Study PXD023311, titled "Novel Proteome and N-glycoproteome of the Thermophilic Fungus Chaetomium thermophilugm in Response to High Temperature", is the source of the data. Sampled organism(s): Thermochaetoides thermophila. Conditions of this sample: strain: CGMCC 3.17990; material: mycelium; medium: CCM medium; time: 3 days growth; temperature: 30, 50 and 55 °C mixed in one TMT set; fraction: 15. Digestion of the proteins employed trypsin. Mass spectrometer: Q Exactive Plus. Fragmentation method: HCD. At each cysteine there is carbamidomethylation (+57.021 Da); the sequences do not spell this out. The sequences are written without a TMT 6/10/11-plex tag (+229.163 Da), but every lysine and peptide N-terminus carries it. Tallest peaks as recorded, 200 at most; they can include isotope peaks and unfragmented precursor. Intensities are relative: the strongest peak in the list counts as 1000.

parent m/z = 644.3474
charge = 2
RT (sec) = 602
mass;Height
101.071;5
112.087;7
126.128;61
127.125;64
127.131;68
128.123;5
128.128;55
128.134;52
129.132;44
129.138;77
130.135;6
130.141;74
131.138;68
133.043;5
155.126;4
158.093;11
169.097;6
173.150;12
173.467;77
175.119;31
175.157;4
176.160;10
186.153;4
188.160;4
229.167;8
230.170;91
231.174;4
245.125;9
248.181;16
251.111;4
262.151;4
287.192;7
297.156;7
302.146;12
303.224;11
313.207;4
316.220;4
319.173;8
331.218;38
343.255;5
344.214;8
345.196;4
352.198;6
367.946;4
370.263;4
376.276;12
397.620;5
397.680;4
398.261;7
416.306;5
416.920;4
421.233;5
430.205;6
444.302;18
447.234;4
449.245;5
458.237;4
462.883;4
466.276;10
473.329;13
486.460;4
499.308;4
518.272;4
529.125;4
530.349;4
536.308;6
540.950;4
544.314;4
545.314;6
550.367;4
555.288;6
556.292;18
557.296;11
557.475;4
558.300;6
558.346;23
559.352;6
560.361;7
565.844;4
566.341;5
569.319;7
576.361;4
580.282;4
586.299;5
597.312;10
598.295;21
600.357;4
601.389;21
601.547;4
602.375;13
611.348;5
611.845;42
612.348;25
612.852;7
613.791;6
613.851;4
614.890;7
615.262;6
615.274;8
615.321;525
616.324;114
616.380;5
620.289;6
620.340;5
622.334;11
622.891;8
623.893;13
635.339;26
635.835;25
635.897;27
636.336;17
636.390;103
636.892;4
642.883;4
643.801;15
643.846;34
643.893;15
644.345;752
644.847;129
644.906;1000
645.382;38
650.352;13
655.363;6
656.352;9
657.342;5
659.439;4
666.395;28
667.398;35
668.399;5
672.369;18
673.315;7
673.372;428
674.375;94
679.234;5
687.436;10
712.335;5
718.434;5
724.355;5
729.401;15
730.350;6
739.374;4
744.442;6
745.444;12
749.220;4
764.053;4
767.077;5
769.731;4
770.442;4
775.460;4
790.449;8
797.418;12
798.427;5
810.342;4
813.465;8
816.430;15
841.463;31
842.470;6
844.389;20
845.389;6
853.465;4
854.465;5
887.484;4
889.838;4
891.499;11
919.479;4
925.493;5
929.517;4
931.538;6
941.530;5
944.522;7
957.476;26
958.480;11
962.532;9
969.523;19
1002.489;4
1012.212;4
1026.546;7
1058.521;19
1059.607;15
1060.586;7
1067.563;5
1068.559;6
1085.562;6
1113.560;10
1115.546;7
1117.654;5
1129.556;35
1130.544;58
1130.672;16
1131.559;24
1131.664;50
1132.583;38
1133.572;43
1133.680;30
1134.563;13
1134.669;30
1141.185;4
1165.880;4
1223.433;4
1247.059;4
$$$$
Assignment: TLNDPAQGSR
Estimated probability: 0.99
Could also be: -
Modified residues: only the fixed ones; Theoretical neutral mass: 1286.6782 Da; Precursor error: +1.6 ppm; Intensity explained: 56%; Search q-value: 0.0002; Organism: Chaetomium thermophilum; Precursor neutral mass: 1286.680 Da; Order not fixed by the main ion series: none
Fragment annotation:
101.071: imm Q
112.087: imm R-NH3
126.128: tag reporter
127.125: tag reporter
127.131: tag reporter
128.123: tag reporter
128.128: tag reporter
128.134: tag reporter
129.132: tag reporter
129.138: tag reporter
130.135: tag reporter
130.141: tag reporter
131.138: tag reporter
158.093: y1-NH3
169.097: internal PA
175.119: y1
230.170: intact tag
231.174: intact tag isotope
245.125: y2-NH3
262.151: y2
297.156: internal PAQ
302.146: y3-NH3
303.224: a1
319.173: y3
331.218: b1
416.306: a2
430.205: y4-NH3
444.302: b2
447.234: y4
518.272: y5
530.349: a3
558.346: b3
559.352: b3 isotope
597.312: y6-H2O
598.295: y6-NH3
615.321: y6
616.324: y6 isotope
635.339: parent-H2O++
635.835: parent-H2O++ isotope
636.336: parent-H2O++ 2nd isotope
644.345: parent++
644.847: parent++ isotope
645.382: a4
655.363: b4-H2O
673.372: b4
674.375: b4 isotope
712.335: y7-H2O
730.350: y7
813.465: a6
841.463: b6
842.470: b6 isotope
844.389: y8
845.389: y8 isotope
941.530: a7
957.476: y9
958.480: y9 isotope
969.523: b7
1026.546: b8